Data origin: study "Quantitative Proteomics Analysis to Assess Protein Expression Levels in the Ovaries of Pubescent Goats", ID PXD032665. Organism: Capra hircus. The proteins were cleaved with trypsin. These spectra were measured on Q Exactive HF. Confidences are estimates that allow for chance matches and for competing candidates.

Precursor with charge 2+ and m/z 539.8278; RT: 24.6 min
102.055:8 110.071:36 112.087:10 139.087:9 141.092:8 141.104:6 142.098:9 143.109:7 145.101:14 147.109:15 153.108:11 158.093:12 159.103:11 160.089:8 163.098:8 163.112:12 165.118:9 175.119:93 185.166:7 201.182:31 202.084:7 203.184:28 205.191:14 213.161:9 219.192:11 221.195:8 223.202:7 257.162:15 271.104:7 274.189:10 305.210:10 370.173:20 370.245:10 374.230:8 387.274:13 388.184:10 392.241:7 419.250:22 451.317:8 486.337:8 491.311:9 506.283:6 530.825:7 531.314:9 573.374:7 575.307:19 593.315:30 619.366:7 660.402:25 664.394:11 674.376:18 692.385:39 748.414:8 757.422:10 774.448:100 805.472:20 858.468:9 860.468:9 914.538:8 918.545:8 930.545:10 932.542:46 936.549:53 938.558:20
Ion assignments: 175.119 [y1], 274.189 [y2], 387.274 [y3], 486.337 [y4], 573.374 [y5], 660.402 [y6], 419.250 [b1], 506.283 [b2], 593.315 [b3], 692.385 [b4], 805.472 [b5], 158.093 [y1-NH3], 257.162 [y2-NH3], 370.245 [y3-NH3], 575.307 [b3-H2O], 674.376 [b4-H2O], 664.394 [a4], 530.825 [parent-H2O^2], 531.314 [parent-NH3^2], 112.087 [immonium R-NH3], 305.210 [cleaved tag]
Putative IDs:
- [iTRAQ8plex]-NSSVIVR [0.99]
Modifications: an iTRAQ 8-plex tag on the N-terminus | Formula: C39[13C]7H83N14[15N]O14 | Calculated mass: 1077.6449 Da | Neutral mass: 1077.641 Da | Stretches of unproven order: none